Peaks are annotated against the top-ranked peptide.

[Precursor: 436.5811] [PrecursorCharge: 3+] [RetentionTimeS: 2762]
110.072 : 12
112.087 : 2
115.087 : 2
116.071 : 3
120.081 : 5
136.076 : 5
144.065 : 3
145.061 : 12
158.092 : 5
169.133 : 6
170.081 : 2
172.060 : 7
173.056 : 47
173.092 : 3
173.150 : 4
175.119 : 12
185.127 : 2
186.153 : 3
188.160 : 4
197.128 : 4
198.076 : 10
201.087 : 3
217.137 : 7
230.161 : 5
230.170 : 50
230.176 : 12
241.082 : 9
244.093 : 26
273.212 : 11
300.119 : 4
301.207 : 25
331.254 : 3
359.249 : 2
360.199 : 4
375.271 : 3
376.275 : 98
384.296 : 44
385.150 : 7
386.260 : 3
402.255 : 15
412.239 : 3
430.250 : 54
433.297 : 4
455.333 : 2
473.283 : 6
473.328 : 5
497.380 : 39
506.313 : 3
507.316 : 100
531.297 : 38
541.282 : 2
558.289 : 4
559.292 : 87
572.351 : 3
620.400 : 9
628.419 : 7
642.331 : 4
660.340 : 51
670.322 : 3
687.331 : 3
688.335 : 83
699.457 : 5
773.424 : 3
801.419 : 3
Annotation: {"376.28": "y_1 +K[TMT6plex]", "507.32": "y_2 +M", "620.40": "y_3 +I", "301.21": "b_1 +[TMT6plex]-A", "430.25": "b_2 +E", "559.29": "b_3 +E", "688.34": "b_4 +E", "801.42": "b_5 +I", "359.25": "y_1-NH3", "412.24": "b_2-H2O", "541.28": "b_3-H2O", "670.32": "b_4-H2O", "273.21": "a_1", "402.26": "a_2", "531.30": "a_3", "660.34": "a_4", "773.42": "a_5", "230.17": "cleaved tag"}
Hits:
  [TMT6plex]-AEEEIMK[TMT6plex], probability 99%
Chemical formula: C51[13C]8H100N10[15N]2O18S
Mass error: +0.5 ppm
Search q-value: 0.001
Source protein: Insulin-like growth factor 2 mRNA-binding protein 3 (IGF2BP3, O00425)
Protein positions: 339-345
Order not shown by the fragments: none

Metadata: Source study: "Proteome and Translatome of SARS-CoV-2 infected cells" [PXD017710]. Derived from Homo sapiens. Digestion protease: trypsin. Spectra from Q Exactive HF, fragmentation method HCD.